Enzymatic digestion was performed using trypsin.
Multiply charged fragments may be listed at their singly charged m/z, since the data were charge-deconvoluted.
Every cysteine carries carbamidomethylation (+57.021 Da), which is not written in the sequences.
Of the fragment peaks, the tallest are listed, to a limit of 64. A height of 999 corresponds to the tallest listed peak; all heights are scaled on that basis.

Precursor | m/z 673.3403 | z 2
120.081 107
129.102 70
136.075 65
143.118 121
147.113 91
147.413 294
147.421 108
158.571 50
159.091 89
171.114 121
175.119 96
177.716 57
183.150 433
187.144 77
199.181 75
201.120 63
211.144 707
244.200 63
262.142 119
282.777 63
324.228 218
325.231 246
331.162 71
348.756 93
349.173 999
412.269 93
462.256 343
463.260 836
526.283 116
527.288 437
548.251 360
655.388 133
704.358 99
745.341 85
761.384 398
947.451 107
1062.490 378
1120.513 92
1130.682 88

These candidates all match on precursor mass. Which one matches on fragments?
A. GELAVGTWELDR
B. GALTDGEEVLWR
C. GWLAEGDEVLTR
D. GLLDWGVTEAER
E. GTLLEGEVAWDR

It is D, GLLDWGVTEAER. b and y ions that find a matching peak: 2 for A, 1 for B, 1 for C, 6 for D and 1 for E.

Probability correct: 99%
Identified fragments: y7 (761.384), y9 (1062.490), b2 (171.114), a2 (143.118), y8 (947.451), y6 (704.358), y1 (175.119), imm W (159.091)